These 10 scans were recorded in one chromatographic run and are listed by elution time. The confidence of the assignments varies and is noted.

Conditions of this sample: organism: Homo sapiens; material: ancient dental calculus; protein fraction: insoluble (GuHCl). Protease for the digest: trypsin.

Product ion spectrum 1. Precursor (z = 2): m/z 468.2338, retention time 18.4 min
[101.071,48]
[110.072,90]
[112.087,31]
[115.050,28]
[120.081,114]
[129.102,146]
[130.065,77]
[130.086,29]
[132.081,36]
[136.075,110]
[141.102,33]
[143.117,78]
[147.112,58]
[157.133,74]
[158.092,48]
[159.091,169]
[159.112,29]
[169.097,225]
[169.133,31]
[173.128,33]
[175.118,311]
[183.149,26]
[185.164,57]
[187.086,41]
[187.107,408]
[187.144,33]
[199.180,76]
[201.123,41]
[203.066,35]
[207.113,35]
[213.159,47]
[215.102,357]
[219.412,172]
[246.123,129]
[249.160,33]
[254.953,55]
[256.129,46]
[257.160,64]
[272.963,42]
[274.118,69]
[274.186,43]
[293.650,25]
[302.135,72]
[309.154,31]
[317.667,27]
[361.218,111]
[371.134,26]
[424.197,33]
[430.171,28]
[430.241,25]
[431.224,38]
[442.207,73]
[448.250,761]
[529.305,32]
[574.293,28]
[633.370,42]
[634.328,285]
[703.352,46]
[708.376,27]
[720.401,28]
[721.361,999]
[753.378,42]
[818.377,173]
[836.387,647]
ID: VN[+0.9840]SWSSVR (99%)
Monoisotopic mass: 934.4508 Da
Precursor mass error: +2.4 ppm
Cleavages seen: 7 of 7
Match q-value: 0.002
Observed mass: 934.453 Da
Annotated peaks: 112.087 imm(R-NH3), 158.092 y1-NH3, 159.091 imm(W), 175.118 y1, 187.107 a2, 203.066 N[+0.9840]S internal, 215.102 b2, 246.123 SW-CO internal, 257.160 y2-NH3, 274.118 SW internal, 274.186 y2, 302.135 b3, 309.154 y5-NH3²⁺, 317.667 y5²⁺, 361.218 y3, 430.241 y4-H2O, 431.224 y4-NH3, 448.250 y4, 634.328 y5, 703.352 y6-H2O, 721.361 y6, 818.377 y7-H2O, 836.387 y7

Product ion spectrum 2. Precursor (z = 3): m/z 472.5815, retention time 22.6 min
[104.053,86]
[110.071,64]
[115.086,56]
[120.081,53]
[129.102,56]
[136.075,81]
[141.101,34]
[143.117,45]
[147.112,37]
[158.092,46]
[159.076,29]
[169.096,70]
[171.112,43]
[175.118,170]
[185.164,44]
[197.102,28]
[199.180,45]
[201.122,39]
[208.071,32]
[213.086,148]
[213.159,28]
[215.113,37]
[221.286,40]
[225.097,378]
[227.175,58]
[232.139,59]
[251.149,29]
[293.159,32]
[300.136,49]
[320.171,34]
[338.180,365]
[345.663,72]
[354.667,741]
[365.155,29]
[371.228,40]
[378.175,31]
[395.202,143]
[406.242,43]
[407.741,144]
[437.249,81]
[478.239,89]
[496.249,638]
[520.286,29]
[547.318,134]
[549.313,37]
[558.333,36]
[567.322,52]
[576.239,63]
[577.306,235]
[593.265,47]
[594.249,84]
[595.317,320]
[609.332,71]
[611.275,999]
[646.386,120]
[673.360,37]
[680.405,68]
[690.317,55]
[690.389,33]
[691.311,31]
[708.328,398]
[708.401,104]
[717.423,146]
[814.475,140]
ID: SHIVTGLPDTYGR (99%)
Monoisotopic mass: 1414.7205 Da
Precursor mass error: +1.5 ppm
Cleavages seen: 10 of 12
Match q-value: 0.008
Observed mass: 1414.723 Da
Annotated peaks: 110.071 imm(H), 136.075 imm(Y), 143.117 GL-CO internal, 158.092 y1-NH3, 159.076 TG internal, 171.112 GL internal, 175.118 y1, 185.164 IV-CO internal, 197.102 a2, 201.122 VT internal, 213.086 PD internal, 213.159 IV internal, 215.113 y2-NH3, 225.097 b2, 232.139 y2, 251.149 HI internal, 320.171 b3-H2O, 338.180 b3, 345.663 y6-H2O²⁺, 354.667 y6²⁺, 371.228 IVTG internal, 378.175 y3-NH3, 395.202 y3, 437.249 b4, 478.239 y4-H2O, 496.249 y4, 520.286 b5-H2O, 567.322 a6, 577.306 b6-H2O, 593.265 y5-H2O, 594.249 y5-NH3, 595.317 b6, 611.275 y5, 680.405 a7, 690.317 y6-H2O, 690.389 b7-H2O, 708.328 y6, 708.401 b7

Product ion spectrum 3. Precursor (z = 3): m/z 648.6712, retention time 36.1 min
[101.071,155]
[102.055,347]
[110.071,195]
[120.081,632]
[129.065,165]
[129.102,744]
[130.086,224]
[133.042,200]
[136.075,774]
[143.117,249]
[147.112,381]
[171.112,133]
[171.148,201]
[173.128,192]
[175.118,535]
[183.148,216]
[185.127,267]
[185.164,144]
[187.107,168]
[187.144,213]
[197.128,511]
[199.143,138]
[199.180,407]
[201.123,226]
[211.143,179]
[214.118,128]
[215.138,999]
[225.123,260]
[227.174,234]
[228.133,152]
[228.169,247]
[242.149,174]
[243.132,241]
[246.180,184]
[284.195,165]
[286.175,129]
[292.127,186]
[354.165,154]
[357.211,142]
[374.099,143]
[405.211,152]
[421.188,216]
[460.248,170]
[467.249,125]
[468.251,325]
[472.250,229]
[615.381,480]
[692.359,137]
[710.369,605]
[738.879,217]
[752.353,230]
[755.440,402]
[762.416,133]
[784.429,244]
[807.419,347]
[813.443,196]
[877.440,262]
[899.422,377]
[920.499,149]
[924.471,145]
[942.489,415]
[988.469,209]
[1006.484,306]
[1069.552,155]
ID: EIELKDPIEN[+0.9840]M[+15.9949]GAQLVK (90%)
Monoisotopic mass: 1942.9921 Da
Precursor mass error: -0.2 ppm
Cleavages seen: 7 of 16
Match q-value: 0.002
Observed mass: 1942.992 Da
Annotated peaks: 101.071 imm(Q), 102.055 a1, 129.102 y1-H2O, 130.086 y1-NH3, 147.112 y1, 215.138 a2, 225.123 b2-H2O, 228.169 y2-H2O, 243.132 b2, 246.180 y2, 354.165 b3-H2O, 357.211 LKD internal, 467.249 b4-H2O, 615.381 y6, 710.369 b6-H2O, 762.416 y7, 807.419 b7-H2O, 813.443 y8-CH4SO, 877.440 y8, 920.499 b8-H2O, 942.489 y9-CH4SO, 988.469 y9-H2O, 1006.484 y9

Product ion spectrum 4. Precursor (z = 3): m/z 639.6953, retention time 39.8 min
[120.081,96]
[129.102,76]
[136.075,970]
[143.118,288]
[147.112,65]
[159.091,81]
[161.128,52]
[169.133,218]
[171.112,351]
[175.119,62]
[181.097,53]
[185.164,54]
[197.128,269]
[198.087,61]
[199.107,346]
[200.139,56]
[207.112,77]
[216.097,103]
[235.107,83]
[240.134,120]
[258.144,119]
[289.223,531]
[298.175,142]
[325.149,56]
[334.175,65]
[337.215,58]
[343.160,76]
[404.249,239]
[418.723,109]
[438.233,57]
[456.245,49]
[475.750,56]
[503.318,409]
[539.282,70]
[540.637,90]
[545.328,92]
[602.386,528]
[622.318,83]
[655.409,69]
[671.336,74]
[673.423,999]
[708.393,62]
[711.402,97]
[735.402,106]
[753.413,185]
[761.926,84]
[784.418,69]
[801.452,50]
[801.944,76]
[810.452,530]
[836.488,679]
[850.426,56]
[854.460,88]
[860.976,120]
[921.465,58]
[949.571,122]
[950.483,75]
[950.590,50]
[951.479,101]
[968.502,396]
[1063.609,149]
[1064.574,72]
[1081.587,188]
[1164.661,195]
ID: VPTPTGSLTNLYAVVDK[+14.0157]K (60%) / VPTPTGSLTNLYAVVDKK[+14.0157] (25%)
The site of the modification is ambiguous.
Observed mass: 1916.064 Da
Annotated peaks (best match): 129.102 y1-H2O, 136.075 imm(Y), 143.118 AV-CO internal, 147.112 y1, 169.133 a2, 171.112 AV internal, 181.097 PT-H2O internal, 197.128 b2, 198.087 TN-H2O internal, 199.107 PT internal, 207.112 YA-CO internal, 216.097 TN internal, 235.107 YA internal, 258.144 DK[+14.0157] internal, 289.223 y2, 298.175 b3, 334.175 YAV internal, 337.215 y6²⁺, 343.160 PTGS internal, 404.249 y3, 456.245 PTGSL internal, 503.318 y4, 540.637 y15³⁺, 602.386 y5, 622.318 b7-H2O, 655.409 y6-H2O, 673.423 y6, 711.402 y13²⁺, 735.402 b8-H2O, 753.413 b8, 761.926 y14²⁺, 801.452 y15-H2O²⁺, 801.944 y15-NH3²⁺, 810.452 y15²⁺, 836.488 y7, 854.460 b9, 860.976 y16²⁺, 949.571 y8, 951.479 b10-NH3, 968.502 b10, 1063.609 y9, 1081.587 b11, 1164.661 y10

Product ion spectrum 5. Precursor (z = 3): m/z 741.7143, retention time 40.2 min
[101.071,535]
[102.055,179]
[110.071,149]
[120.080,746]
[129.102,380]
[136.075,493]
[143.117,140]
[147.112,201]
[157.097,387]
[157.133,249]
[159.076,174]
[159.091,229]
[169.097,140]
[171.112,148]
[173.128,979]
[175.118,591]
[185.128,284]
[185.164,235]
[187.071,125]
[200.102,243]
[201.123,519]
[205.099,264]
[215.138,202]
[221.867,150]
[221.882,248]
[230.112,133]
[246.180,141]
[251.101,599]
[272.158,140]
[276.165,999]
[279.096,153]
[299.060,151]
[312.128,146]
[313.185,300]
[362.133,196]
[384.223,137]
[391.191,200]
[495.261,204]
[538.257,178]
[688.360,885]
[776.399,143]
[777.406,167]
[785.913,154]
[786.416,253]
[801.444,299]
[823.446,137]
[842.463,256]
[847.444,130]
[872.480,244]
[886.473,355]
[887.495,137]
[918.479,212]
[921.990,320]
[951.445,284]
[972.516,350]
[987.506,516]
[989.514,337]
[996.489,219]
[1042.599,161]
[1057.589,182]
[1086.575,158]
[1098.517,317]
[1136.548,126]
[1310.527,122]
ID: LFRPFDAAAM[+15.9949]VN[+0.9840]ALPSTVER as its M+1 isotope (90%)
Monoisotopic mass: 2221.1201 Da
Cleavages seen: 10 of 19
Observed mass: 2222.121 Da (M+1 peak)
Annotated peaks: 102.055 imm(E), 120.080 imm(F), 175.118 y1, 495.261 b9²⁺, 688.360 y6, 776.399 b6, 777.406 b6 iso1, 801.444 y7, 847.444 b7, 872.480 y8, 918.479 b8, 987.506 y9, 989.514 b9, 1086.575 y10, 1136.548 b10

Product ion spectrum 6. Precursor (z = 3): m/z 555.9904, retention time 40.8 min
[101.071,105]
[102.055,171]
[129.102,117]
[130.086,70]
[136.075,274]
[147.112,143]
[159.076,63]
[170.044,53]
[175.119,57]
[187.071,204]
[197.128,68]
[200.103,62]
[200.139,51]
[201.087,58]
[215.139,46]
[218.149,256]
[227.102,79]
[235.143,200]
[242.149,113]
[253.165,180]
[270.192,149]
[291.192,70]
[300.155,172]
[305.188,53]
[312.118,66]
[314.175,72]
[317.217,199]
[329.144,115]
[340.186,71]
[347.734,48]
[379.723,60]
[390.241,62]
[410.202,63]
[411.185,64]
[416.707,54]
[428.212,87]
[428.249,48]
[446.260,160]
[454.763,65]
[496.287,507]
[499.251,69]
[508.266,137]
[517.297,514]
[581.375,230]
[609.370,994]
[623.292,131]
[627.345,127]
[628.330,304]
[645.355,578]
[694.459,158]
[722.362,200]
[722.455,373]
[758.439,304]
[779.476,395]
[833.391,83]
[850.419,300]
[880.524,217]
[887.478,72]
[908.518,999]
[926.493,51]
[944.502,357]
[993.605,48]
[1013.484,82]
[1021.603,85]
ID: none found
Observed mass: 1664.949 Da

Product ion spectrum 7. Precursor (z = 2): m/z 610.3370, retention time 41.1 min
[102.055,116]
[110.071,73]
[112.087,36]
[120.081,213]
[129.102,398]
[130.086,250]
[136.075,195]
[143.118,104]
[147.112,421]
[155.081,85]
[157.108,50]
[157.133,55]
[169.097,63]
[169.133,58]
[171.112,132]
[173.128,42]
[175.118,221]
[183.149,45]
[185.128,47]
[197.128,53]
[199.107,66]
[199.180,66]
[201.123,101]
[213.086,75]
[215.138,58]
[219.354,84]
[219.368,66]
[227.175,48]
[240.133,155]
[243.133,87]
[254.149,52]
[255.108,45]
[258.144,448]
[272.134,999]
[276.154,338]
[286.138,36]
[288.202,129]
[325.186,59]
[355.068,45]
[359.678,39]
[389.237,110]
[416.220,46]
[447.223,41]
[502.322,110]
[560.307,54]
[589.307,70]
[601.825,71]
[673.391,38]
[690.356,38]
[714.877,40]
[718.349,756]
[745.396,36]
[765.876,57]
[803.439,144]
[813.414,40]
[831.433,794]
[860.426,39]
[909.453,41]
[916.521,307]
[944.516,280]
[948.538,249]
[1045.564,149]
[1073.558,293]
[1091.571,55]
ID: RN[+0.9840]GFLELIEK (99%)
Monoisotopic mass: 1218.6608 Da
Precursor mass error: -1.1 ppm
Cleavages seen: 6 of 9
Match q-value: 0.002
Observed mass: 1218.659 Da
Annotated peaks: 102.055 imm(E), 112.087 imm(R-NH3), 120.081 imm(F), 129.102 y1-H2O, 130.086 y1-NH3, 147.112 y1, 199.180 LI-CO internal, 215.138 LE-CO internal, 227.175 LI internal, 243.133 LE internal, 255.108 b2-NH3, 258.144 y2-H2O, 272.134 b2, 276.154 y2, 359.678 b6²⁺, 389.237 y3, 416.220 b7²⁺, 447.223 GFLE internal, 502.322 y4, 589.307 b5, 601.825 prec-NH3²⁺, 690.356 a6, 718.349 b6, 803.439 a7, 831.433 b7, 916.521 a8, 944.516 b8, 948.538 y8, 1045.564 a9, 1073.558 b9

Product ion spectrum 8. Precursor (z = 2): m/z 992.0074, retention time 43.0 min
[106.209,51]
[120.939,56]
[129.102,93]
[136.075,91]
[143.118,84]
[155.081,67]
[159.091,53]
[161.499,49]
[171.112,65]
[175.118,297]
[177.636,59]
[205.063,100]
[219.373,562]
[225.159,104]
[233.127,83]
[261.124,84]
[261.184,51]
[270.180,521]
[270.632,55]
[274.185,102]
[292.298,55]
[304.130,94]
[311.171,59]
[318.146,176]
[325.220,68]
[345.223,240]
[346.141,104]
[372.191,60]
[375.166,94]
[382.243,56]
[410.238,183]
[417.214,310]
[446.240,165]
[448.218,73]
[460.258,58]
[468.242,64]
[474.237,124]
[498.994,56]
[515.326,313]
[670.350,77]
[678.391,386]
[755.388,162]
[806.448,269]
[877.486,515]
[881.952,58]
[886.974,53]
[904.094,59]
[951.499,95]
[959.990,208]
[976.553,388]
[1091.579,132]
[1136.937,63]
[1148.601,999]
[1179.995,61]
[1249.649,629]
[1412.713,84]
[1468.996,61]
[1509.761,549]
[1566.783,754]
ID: no peptide assigned
Observed mass: 1982.000 Da

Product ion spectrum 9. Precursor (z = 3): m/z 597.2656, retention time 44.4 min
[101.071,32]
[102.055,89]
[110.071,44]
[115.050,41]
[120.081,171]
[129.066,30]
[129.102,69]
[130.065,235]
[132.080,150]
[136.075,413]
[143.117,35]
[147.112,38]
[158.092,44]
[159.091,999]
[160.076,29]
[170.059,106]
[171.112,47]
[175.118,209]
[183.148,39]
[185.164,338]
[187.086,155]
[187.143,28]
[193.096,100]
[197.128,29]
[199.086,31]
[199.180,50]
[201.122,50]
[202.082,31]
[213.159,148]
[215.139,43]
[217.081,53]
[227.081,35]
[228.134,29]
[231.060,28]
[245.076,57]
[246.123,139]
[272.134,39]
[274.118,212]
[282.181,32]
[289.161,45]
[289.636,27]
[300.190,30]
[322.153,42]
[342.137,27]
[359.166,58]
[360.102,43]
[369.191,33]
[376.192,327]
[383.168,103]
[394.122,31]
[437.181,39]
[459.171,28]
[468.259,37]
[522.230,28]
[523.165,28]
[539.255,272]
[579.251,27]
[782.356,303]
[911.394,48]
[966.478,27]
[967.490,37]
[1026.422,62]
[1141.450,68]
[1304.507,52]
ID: VLSWYDN[+0.9840]EWGYSNR (99%)
Monoisotopic mass: 1788.7744 Da
Precursor mass error: +0.3 ppm
Cleavages seen: 11 of 13
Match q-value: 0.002
Observed mass: 1788.775 Da
Annotated peaks: 102.055 imm(E), 136.075 imm(Y), 158.092 y1-NH3, 159.091 imm(W), 175.118 y1, 185.164 a2, 201.122 LS internal, 202.082 SN internal, 213.159 b2, 217.081 N[+0.9840]E-CO internal, 231.060 DN[+0.9840] internal, 245.076 N[+0.9840]E internal, 246.123 SW-CO internal, 272.134 y2-NH3, 274.118 SW internal, 282.181 b3-H2O, 289.161 y2, 289.636 y5-H2O²⁺, 300.190 b3, 359.166 y3-NH3, 360.102 DN[+0.9840]E internal, 376.192 y3, 383.168 y6-NH3²⁺, 394.122 YDN[+0.9840] internal, 437.181 SWY internal, 468.259 b4-H2O, 522.230 y4-NH3, 523.165 YDN[+0.9840]E internal, 539.255 y4, 579.251 y5-NH3, 782.356 y6, 911.394 y7, 1026.422 y8, 1141.450 y9, 1304.507 y10

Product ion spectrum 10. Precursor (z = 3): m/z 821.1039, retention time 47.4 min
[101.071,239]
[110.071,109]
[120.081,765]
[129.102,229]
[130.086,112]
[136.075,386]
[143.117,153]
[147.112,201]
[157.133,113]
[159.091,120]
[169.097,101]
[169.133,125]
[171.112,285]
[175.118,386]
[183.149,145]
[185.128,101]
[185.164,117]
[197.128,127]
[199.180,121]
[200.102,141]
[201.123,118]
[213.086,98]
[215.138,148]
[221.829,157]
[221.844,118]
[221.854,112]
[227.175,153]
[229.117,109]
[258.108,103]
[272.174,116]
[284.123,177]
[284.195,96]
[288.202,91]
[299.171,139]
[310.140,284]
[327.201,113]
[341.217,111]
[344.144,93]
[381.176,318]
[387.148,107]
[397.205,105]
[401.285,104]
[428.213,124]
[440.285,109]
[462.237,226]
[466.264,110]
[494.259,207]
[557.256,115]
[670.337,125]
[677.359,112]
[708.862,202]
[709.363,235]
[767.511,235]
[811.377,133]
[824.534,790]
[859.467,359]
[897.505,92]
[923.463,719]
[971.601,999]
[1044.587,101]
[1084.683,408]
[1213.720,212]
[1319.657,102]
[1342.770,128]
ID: IIGAVVDVEFPPDAIPAM[+15.9949]YNALK as its M+2 isotope (80%) / IIGAVVDVEFPPDAIP[+15.9949]AMYNALK as its M+2 isotope (5%)
The site of the modification is ambiguous.
Observed mass: 2460.290 Da (M+2 peak)
Annotated peaks (best match): 120.081 imm(F), 129.102 y1-H2O, 130.086 y1-NH3, 136.075 imm(Y), 147.112 y1, 199.180 a2, 227.175 b2, 284.123 PDA internal, 284.195 b3, 299.171 NAL internal, 310.140 PPD internal, 327.201 GAVV internal, 341.217 IGAV internal, 344.144 DVE internal, 381.176 PPDA internal, 397.205 PDAI internal, 462.237 y8²⁺, 494.259 PPDAI internal, 708.862 y13²⁺, 709.363 y13²⁺ iso1, 859.467 y8-CH4SO, 923.463 y8, 1319.657 y12